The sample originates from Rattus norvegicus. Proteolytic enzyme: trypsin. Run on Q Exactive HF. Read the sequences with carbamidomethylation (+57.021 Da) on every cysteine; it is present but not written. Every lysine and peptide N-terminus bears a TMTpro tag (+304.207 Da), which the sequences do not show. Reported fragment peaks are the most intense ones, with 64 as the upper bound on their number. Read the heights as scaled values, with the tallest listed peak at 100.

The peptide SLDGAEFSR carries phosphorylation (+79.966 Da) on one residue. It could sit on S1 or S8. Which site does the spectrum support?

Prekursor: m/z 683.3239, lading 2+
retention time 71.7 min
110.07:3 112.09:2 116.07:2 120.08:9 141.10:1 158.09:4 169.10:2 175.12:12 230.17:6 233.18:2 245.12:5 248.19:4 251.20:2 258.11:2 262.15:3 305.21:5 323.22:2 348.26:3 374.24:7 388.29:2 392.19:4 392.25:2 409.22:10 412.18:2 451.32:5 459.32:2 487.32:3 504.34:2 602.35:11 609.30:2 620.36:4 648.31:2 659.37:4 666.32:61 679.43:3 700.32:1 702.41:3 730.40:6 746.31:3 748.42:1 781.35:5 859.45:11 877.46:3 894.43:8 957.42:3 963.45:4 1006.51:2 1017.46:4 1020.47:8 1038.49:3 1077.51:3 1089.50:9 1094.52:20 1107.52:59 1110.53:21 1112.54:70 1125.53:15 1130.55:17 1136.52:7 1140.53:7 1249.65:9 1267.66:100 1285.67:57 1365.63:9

With the modification at S1, the peptide reads S[Phospho]LDGAEFSR. Take y3 at 409.22, y6 at 666.32 and y8 at 894.43: this evidence fits S1 and not S8.

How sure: high
Fragment assignments: y1 175.12, y2 262.15, y3 409.22, y5 609.30, y6 666.32, y7 781.35, y8 894.43, b3 700.32, b6 957.42, y1-NH3 158.09, y2-NH3 245.12, y3-NH3 392.19, y6-H2O 648.31, b2-H3PO4 487.32, b3-H3PO4 602.35, b4-H3PO4 659.37, b5-H3PO4 730.40, b6-H3PO4 859.45, b7-H3PO4 1006.51, precursor 1365.63, internal GAE 258.11, immonium R-NH3 112.09, immonium F 120.08, whole tag 305.21